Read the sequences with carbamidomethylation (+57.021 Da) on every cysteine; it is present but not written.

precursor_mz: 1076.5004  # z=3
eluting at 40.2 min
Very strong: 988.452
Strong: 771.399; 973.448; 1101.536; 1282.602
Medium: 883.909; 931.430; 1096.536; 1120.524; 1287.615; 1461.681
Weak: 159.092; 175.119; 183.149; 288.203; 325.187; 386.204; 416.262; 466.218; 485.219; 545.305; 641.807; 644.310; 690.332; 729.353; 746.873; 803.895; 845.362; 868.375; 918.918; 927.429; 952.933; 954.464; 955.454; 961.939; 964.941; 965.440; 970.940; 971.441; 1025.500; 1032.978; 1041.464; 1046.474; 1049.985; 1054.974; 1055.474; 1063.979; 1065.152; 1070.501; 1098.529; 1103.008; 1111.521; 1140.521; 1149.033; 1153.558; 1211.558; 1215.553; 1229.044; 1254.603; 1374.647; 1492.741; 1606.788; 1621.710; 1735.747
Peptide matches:
  AGLSEDRPQAAGEPLNCSSWLGCPEEGALR | 0.99
Calculated mass: 3226.4772 Da | Mass error: +0.7 ppm | Explained intensity: 93% | Bonds covered: 20 of 29 | Measured neutral mass: 3226.479 Da
Peak identities: 175.119 [y1 +R]; 288.203 [y2 +L]; 416.262 [y4 +GA]; 545.305 [y5 +E]; 771.399 [y7 +PE]; 386.204 [y7++]; 931.430 [y8 +C]; 466.218 [y8++]; 988.452 [y9 +G]; 1101.536 [y10 +L]; 1287.615 [y11 +W]; 644.310 [y11++]; 1374.647 [y12 +S]; 1461.681 [y13 +S]; 1621.710 [y14 +C]; 1735.747 [y15 +N]; 868.375 [y15++]; 973.448 [y17++ +PL]; 729.353 [b7]; 954.464 [b9 +PQ]; 1025.500 [b10 +A]; 1096.536 [b11 +A]; 1153.558 [b12 +G]; 1282.602 [b13 +E]; 641.807 [b13++]; 690.332 [b14++ +P]; 1492.741 [b15 +L]; 746.873 [b15++]; 1606.788 [b16 +N]; 803.895 [b16++]; 883.909 [b17++ +C]; 927.429 [b18++ +S]; 970.940 [b19++ +S]; 1063.979 [b20++ +W]; 1120.524 [b21++ +L]; 1149.033 [b22++ +G]; 1229.044 [b23++ +C]; 964.941 [y17-NH3++]; 918.918 [b18-NH3++]; 961.939 [b19-H2O++]; 1054.974 [b20-H2O++]; 1055.474 [b20-NH3++]; 1111.521 [b21-H2O++]; 1140.521 [b22-NH3++]; 1254.603 [a13]; 1070.501 [precursor-H2O+++]; 325.187 [PLN internal]; 485.219 [PLNC internal]; 159.092 [W immonium]; 965.440 [y17-NH3++ isotope]; 971.441 [b19++ isotope]

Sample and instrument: Sample details: run type: standard. Fragmentation type: HCD. No biological sample was used; the peptides were synthesised.